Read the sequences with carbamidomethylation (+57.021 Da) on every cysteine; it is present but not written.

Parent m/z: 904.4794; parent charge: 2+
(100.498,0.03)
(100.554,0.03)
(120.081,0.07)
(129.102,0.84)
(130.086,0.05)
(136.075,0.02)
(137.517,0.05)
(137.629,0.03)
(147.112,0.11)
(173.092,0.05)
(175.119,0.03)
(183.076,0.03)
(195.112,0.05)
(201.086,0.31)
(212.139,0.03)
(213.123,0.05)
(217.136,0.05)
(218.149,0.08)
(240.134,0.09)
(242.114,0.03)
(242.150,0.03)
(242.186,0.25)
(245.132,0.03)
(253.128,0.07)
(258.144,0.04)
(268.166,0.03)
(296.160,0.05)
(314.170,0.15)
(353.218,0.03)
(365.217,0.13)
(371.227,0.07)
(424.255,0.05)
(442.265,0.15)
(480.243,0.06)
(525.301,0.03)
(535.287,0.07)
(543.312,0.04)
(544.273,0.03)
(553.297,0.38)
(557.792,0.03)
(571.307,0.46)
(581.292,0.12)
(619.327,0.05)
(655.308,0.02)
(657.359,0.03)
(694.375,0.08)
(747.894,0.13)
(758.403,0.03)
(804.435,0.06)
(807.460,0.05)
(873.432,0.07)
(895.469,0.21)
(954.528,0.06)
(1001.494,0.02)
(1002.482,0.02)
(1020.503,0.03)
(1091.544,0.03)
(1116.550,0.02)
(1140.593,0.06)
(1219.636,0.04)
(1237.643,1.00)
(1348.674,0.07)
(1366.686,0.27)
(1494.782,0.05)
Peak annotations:
- y1 +K, 147.112
- y2 +A, 218.149
- y3 +F, 365.217
- y4 +D, 480.243
- y5 +T, 581.292
- y6 +L, 694.375
- y7 +L, 807.460
- y8 +F, 954.528
- y10 +GE, 1140.593
- y11 +P, 1237.643
- y11 2+, 619.327
- y12 +E, 1366.686
- y13 +K, 1494.782
- y13 2+, 747.894
- y14 2+ +L, 804.435
- b2 +EA, 201.086
- b3 +L, 314.170
- b4 +K, 442.265
- b5 +E, 571.307
- b9, 1001.494
- b10 2+ +L, 557.792
- y1-H2O, 129.102
- y1-NH3, 130.086
- y11-H2O, 1219.636
- y12-H2O, 1348.674
- b2-H2O, 183.076
- b3-H2O, 296.160
- b4-H2O, 424.255
- b5-H2O, 553.297
- a2, 173.092
- a5, 543.312
- precursor-H2O 2+, 895.469
- internal-KE-H2O, 240.134
- internal-LK, 242.186
- internal-KE, 258.144
- internal-LKE-H2O, 353.218
- internal-LKE, 371.227
- internal-PGEFL, 544.273
- internal-PGEFLL, 657.359
- imm. F, 120.081
Proposed peptide: EALKEPGEFLLTDFAK
Confidence in the match: 99%
PTMs: none
Calculated monoisotopic mass: 1806.9404 Da
Mass error: +2.1 ppm
Intensity explained: 87%
Bond coverage: 13 of 15
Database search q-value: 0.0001

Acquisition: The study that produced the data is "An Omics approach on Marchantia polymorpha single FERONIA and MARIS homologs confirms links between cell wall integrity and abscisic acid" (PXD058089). Species: Marchantia polymorpha. Sample conditions: run type: fraction series; material: thallus with rhizoids; pooled conditions: Tak-1, Tak-2, Mpfer-1, Mpmri-1; extract: strong cation exchange fractionation; fraction: SCX fraction 7. Proteins were digested with trypsin. Instrument: Q Exactive Plus (fragmentation by HCD).